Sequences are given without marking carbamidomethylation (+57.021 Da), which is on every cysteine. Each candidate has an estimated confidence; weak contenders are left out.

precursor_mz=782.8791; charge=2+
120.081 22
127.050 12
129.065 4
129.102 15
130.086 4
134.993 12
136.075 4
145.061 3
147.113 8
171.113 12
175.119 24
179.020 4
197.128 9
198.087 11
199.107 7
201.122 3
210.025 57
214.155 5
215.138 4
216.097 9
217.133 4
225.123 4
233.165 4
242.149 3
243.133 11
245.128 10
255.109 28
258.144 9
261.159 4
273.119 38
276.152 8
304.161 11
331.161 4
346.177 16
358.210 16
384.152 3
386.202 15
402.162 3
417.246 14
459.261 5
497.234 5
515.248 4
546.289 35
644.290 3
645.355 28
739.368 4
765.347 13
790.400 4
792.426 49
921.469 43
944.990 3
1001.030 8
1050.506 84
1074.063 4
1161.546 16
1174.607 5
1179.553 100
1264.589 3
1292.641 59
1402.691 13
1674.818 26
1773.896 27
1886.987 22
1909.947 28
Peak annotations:
- Imm-F, 120.081
- b2-H2O, 127.050
- b2, 145.061
- y1, 175.119
- internal-SQ-H2O, 198.087
- internal-QL-CO, 214.155
- internal-LE-CO, 215.138
- internal-SQ, 216.097
- internal-LE-H2O, 225.123
- internal-QL, 242.149
- internal-LE, 243.133
- a3, 245.128
- b3-H2O, 255.109
- b3, 273.119
- y2, 304.161
- a4, 358.210
- b4, 386.202
- y3, 417.246
- b5-H2O, 497.234
- b5, 515.248
- y4, 546.289
- b6, 644.290
- y5, 645.355
- y6, 792.426
- y7, 921.469
- y8, 1050.506
- y9-H2O, 1161.546
- y9, 1179.553
- y10, 1292.641
- y11-H2O, 1402.691
Putative peptide: GSQLEEEFVELER (high)
Modifications: none | Chemical formula: C67H105N17O26 | Precursor mass error: +1.3 ppm | Share of listed intensity explained: 66% | Backbone bonds with an ion: 11 of 12 | Protein match: Endophilin-A (NEMVEDRAFT_v1g194841, A7SYP4) | Protein positions: 26-38 | Precursor neutral mass: 1563.744 Da | Stretches of unproven order: G1-S2

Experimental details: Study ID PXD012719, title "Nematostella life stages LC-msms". Species of origin: Nematostella vectensis. For digestion, trypsin was used. Mass spectrometer: Q Exactive. These are deconvoluted peaks, so an ion of higher charge, the precursor included, can appear at its 1+ m/z.